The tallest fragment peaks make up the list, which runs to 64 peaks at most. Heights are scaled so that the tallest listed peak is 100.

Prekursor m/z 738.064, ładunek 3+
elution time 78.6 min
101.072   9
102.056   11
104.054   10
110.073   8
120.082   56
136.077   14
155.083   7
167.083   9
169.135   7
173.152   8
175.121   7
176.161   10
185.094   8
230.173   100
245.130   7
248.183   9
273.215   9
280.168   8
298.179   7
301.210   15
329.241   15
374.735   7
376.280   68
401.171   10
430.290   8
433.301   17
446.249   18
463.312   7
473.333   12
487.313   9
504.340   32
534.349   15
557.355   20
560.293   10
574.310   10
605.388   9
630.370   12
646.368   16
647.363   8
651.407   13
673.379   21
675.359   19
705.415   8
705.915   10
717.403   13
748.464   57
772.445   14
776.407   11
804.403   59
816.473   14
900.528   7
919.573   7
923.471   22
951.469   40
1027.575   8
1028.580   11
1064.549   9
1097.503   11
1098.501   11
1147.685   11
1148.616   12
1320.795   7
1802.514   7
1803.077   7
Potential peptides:
1. [TMT6plex]-TDQTEFIPSTDPFQK[TMT6plex], probability 99%
Mods: a TMT 6/10/11-plex tag on the N-terminus and a TMT 6/10/11-plex tag on K15; Calculated mass: 2211.1465 Da; Bonds covered: 10 of 14; Source protein: Coiled-coil domain-containing protein 134 (Ccdc134, Q8C7V8); Precursor neutral mass: 2211.170 Da; Residues the ladder does not order: T1-D2, P8-D11
Peak labels:
mz,ion
376.280,y1
504.340,y2
651.407,y3
748.464,y4
374.735,y4++
1148.616,y8
446.249,b2
574.310,b3
675.359,b4
804.403,b5
951.469,b6
1064.549,b7
487.313,y2-NH3
647.363,a4
776.407,a5
923.471,a6
280.168,int(IPS-H2O)
298.179,int(IPS)
401.171,int(PSTD)
101.072,immonium Q
102.056,immonium E
120.082,immonium F
230.173,whole tag
Another precursor seems to contribute: [TMT6plex]-VLDELTLSK[TMT6plex] [z=2] - y2 463.312, b3 557.355, b6 900.528, y6 919.573, y8 1147.685

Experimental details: Skin proteins extracted, FASP trypsin digestion, TMT 10-plex labelling, basic pH reversed-phase stage-tip fractionation into 12 fractions, LC-MS/MS on Q Exactive. Experimental condition: organism: Mus musculus; material: skin; treatment: vehicle (propylene glycol, ethanol, water); time: 1 week; fraction: 4. Protein cleavage by trypsin. Mass spectrometer: Q Exactive. Fragmentation method: HCD.